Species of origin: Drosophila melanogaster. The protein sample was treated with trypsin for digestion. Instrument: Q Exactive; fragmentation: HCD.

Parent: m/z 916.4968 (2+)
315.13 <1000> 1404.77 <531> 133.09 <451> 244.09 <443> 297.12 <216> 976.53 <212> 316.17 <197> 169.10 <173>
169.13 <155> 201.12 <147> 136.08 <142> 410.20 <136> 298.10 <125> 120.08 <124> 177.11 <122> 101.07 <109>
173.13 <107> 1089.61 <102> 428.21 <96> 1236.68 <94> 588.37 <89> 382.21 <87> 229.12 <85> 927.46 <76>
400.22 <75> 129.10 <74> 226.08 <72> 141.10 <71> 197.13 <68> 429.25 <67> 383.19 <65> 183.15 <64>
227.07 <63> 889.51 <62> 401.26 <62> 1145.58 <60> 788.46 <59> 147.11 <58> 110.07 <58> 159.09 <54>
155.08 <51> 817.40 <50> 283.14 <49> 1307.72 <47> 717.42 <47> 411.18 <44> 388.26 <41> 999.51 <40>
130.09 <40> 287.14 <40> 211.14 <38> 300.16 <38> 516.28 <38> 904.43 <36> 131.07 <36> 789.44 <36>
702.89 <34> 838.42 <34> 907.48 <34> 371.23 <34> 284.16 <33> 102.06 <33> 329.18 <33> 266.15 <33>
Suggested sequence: QDALPAFISTAESLQIK (0.99)
Mods: none
Chemical formula: C82H134N20O27
Error: +3.4 ppm
Explained intensity: 72%
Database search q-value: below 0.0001
Fragment matches:
b3 315.13
y13 1404.77
b2 244.09
b3-H2O 297.12
y9 976.53
int PAF 316.17
int PA 169.10
int IS 201.12
b4-H2O 410.20
b3-NH3 298.10
imm. F 120.08
a1 101.07
int IS-CO 173.13
y10 1089.61
b4 428.21
y11 1236.68
y5 588.37
a4 400.22
y1-H2O 129.10
b2-H2O 226.08
int PA-CO 141.10
int LP-CO 183.15
b2-NH3 227.07
y8 889.51
y7 788.46
y1 147.11
y12 1307.72
y6 717.42
b4-NH3 411.18
y3 388.26
y1-NH3 130.09
a3 287.14
int LP 211.14
int DAL 300.16
int PAFIS 516.28
y13++ 702.89
precursor-H2O++ 907.48
y3-NH3 371.23
imm. E 102.06
int SLQ 329.18